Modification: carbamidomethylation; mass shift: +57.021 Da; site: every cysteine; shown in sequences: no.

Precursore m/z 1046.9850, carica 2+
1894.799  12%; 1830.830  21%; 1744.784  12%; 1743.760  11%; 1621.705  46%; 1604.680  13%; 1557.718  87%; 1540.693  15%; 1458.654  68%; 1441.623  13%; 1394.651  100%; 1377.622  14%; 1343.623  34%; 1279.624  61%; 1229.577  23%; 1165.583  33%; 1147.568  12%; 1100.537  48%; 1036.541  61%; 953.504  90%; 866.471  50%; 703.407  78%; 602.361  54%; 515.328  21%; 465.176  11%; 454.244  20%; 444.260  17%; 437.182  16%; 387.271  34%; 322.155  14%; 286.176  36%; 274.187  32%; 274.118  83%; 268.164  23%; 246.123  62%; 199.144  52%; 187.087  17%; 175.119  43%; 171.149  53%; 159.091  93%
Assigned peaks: 175.119 = y1; 274.187 = y2; 387.271 = y3; 515.328 = y4; 602.361 = y5; 703.407 = y6; 866.471 = y7; 953.504 = y8; 1100.537 = y9; 1229.577 = y10; 1343.623 = y11; 1458.654 = y12; 1621.705 = y13; 199.144 = b2; 286.176 = b3; 1036.541 = y9-CH4SO; 1165.583 = y10-CH4SO; 1279.624 = y11-CH4SO; 1394.651 = y12-CH4SO; 1441.623 = y12-NH3; 1557.718 = y13-CH4SO; 1604.680 = y13-NH3; 1830.830 = y15-CH4SO; 268.164 = b3-H2O; 454.244 = b4-H2O; 171.149 = a2; 246.123 = internal SW-CO; 274.118 = internal SW; 437.182 = internal SWY; 465.176 = internal WYD; 159.091 = immonium W
First choice: VVSWYDNEM[+15.9949]SYTSQLVR [99%]
Mods: oxidation on M9; Elemental formula: C92H137N23O31S; Error: -0.8 ppm; Bonds covered: 15 of 16; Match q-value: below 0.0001; Protein: Glyceraldehyde-3-phosphate dehydrogenase (gapC, Q8DVV3); Location: 311-327; Protein's organism: Streptococcus mutans

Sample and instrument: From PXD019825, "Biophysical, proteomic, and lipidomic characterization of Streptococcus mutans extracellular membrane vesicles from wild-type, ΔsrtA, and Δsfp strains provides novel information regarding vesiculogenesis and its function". Organism: Streptococcus mutans serotype C. Protein digestion was performed with trypsin. Instrument: Q Exactive HF.